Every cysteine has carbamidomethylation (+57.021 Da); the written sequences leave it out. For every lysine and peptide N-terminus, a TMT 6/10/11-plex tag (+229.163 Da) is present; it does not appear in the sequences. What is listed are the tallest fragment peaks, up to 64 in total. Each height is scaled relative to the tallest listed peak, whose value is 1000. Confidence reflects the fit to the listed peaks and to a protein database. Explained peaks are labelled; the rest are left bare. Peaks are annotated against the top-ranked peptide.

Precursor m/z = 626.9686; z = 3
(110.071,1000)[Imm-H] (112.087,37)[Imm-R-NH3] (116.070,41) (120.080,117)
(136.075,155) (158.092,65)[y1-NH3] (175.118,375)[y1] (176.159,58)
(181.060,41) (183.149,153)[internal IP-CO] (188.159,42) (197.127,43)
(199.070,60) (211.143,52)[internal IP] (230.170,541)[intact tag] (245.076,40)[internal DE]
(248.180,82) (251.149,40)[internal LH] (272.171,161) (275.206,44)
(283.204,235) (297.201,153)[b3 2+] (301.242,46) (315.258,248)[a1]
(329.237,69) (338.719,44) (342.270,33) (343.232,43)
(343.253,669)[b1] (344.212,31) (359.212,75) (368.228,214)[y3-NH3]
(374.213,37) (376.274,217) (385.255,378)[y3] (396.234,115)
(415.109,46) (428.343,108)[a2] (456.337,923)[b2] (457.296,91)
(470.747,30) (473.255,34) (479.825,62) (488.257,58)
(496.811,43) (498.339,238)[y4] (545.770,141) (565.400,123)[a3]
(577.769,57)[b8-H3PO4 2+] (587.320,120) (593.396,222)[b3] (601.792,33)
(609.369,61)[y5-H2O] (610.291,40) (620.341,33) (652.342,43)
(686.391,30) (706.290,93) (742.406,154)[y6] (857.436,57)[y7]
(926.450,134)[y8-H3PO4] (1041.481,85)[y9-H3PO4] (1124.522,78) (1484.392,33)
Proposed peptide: LLHM(+15.99)DS(+79.97)DDEIPIR
ID confidence: very high
Modified residues: oxidation on M4 and phosphorylation on S6
Chemical formula: C74[13C]4H129N19[15N]O29PS
Calculated monoisotopic mass: 1877.8797 Da
Matched intensity: 69%
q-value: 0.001
Protein match: Centrosome and spindle pole-associated protein 1 (CSPP1, Q1MSJ5)
Position in protein: 961-973
Organism: Homo sapiens

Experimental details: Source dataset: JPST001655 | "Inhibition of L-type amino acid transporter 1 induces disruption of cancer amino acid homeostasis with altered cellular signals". The sample was sourced from Homo sapiens. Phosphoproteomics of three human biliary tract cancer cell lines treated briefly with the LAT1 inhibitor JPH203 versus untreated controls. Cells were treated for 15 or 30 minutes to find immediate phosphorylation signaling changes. Experimental condition: material: biliary tract cancer cells; strain: KKU-055; time: 30 min; extract: Fe(III)-IMAC phosphopeptide enrichment. The digest was prepared with trypsin. Data were collected on Q Exactive.